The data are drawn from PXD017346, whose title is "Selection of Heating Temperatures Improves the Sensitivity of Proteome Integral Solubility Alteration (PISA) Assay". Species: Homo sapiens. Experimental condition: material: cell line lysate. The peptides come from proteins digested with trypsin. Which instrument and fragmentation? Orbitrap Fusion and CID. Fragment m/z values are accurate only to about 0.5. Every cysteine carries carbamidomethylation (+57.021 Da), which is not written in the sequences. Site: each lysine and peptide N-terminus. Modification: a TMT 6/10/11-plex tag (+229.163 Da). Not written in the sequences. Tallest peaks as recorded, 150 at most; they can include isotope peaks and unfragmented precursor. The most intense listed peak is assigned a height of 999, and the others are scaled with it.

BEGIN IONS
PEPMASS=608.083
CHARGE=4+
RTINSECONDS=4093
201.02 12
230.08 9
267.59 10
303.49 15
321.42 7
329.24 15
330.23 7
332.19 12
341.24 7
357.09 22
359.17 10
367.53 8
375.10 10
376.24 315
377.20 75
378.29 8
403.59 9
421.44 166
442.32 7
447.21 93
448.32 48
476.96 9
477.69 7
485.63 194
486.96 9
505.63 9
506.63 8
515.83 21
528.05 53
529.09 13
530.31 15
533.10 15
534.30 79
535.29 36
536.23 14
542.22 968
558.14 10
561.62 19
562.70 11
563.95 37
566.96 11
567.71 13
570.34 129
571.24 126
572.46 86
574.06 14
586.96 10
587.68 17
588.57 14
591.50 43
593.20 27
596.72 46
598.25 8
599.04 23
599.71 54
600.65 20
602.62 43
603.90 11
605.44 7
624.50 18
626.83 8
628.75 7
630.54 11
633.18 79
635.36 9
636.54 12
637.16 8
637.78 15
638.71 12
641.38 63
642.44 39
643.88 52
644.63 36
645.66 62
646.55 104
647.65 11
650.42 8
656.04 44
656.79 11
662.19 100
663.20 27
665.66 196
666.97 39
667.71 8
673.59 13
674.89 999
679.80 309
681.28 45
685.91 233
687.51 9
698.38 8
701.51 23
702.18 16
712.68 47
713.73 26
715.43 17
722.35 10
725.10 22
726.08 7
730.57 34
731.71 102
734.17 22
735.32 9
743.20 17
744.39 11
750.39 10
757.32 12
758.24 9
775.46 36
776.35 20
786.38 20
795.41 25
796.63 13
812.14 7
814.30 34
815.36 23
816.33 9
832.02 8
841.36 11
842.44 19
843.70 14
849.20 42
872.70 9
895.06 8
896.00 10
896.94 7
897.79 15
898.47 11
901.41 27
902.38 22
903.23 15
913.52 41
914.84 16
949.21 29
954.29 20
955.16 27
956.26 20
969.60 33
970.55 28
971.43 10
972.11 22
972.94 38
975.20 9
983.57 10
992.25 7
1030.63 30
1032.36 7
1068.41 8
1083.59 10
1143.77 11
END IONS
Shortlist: {"GQLLAEQLGFDFFEASAK": "90%"}
Modifications: only the fixed ones; Formula: C107[13C]8H175N23[15N]2O32; Explained intensity: 18%; Bond coverage: 9 of 17; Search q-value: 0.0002; Protein match: Ras-related protein Rab-3B (RAB3B, P20337); Taxon: Homo sapiens; Observed mass: 2428.303 Da; Order not shown by the fragments: G1-L4, A5-E6, L8-G9, F12-A15
Identified fragments: 376.24 [y1], 377.20 [y1 M+1], 421.44 [b6++], 447.21 [y2], 534.30 [y3], 535.29 [y3 M+1], 570.34 [b9++], 641.38 [b4], 643.88 [b10++], 665.66 [y10-H2O++ or y10-NH3++], 701.51 [b11++], 969.60 [b7]